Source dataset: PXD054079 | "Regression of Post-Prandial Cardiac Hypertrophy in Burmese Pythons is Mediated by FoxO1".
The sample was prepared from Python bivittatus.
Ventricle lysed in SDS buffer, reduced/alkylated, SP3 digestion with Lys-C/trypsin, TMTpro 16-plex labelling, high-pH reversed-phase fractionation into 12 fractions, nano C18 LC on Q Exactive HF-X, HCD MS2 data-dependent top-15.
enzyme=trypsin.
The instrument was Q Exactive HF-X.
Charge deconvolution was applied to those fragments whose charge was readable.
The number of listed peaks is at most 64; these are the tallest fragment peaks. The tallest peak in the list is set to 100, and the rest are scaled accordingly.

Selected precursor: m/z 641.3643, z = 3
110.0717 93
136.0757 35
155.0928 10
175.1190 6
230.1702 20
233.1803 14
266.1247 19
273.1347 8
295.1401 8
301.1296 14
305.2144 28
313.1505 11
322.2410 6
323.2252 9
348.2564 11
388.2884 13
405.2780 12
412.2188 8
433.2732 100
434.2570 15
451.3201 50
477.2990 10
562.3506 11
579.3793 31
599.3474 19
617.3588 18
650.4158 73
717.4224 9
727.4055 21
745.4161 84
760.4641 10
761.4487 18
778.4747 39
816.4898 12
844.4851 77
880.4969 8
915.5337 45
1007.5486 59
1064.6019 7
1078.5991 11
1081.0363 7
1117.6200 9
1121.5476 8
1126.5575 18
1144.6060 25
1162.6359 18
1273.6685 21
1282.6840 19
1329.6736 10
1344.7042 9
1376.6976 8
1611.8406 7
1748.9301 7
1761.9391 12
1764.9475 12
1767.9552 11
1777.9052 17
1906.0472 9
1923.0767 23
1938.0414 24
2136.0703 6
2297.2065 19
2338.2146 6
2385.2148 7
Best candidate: [TMTpro]-QPSQVYHQAQK[TMTpro] [0.99]
PTMs: a TMTpro tag on the N-terminus and a TMTpro tag on K11; Calculated mass: 1921.0667 Da; Backbone bonds with an ion: 9 of 10; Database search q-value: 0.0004; From protein: BAG family molecular chaperone regulator 3 isoform X1 (BAG3, A0A9F2R0U2); Residues the ladder does not order: P2-S3
What each peak is:
- immonium H, 110.07
- immonium Y, 136.08
- internal-HQ, 266.12
- internal-YH-CO, 273.13
- internal-PSQ-H2O, 295.14
- internal-YH, 301.13
- cleaved tag, 305.21
- internal-PSQ, 313.15
- a1, 405.28
- internal-PSQV, 412.22
- b1, 433.27
- y1, 451.32
- y2-NH3, 562.35
- y2, 579.38
- b3-H2O, 599.35
- b3, 617.36
- y3, 650.42
- a4, 717.42
- b4-H2O, 727.41
- b4, 745.42
- y4-H2O, 760.46
- y4-NH3, 761.45
- y4, 778.47
- a5, 816.49
- b5, 844.49
- y5, 915.53
- b6, 1007.55
- y6, 1078.60
- b7, 1144.61